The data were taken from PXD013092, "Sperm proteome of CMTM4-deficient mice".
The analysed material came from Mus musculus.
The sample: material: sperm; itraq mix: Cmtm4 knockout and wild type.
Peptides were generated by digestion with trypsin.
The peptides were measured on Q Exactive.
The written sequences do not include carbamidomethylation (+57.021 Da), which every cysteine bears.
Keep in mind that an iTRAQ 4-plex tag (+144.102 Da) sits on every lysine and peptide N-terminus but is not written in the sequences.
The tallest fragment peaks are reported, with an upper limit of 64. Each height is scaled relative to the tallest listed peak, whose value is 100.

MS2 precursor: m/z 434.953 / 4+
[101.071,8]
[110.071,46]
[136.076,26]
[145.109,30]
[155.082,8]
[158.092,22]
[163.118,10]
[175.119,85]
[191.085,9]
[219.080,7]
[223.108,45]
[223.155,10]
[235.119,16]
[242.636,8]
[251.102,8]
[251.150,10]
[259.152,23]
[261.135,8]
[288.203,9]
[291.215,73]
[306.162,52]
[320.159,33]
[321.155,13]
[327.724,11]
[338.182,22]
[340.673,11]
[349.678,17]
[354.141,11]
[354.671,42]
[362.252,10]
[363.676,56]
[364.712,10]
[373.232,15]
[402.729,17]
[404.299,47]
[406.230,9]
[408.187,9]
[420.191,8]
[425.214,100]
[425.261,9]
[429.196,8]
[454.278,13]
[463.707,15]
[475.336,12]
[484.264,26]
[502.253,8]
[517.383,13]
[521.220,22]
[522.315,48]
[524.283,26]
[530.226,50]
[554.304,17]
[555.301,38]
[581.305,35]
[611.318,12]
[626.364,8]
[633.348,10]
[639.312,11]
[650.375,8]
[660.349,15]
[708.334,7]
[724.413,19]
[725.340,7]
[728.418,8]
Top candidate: YHGHSMSDPGVSYR 99%
Elemental formula: C72[13C]3H109N22[15N]O23S; Calculated monoisotopic mass: 1735.7858 Da; Intensity explained: 56%; Bond coverage: 10 of 13; Source protein: Pyruvate dehydrogenase E1 component subunit alpha, somatic form, mitochondrial (Pdha1, P35486); Species: Mus musculus; Observed mass: 1735.783 Da
Ion assignments:
  425.21 y3
  175.12 y1
  363.68 b5 2+
  530.23 b8 2+
  110.07 H immonium
  223.11 internal-SY-CO
  354.67 b5-H2O 2+
  581.31 y5
  320.16 b4 2+
  145.11 intact tag
  136.08 Y immonium
  524.28 y4
  521.22 b8-H2O 2+
  338.18 y2
  158.09 y1-NH3
  660.35 y6-H2O
  463.71 b7-H2O 2+
  321.16 y2-NH3
  611.32 a4
  639.31 b4
  191.09 internal-SM-CO
  408.19 y3-NH3
  420.19 b6-H2O 2+
  155.08 internal-PG
  429.20 b6 2+
  251.10 internal-SY
  502.25 b3
  219.08 internal-SM
  708.33 b5-H2O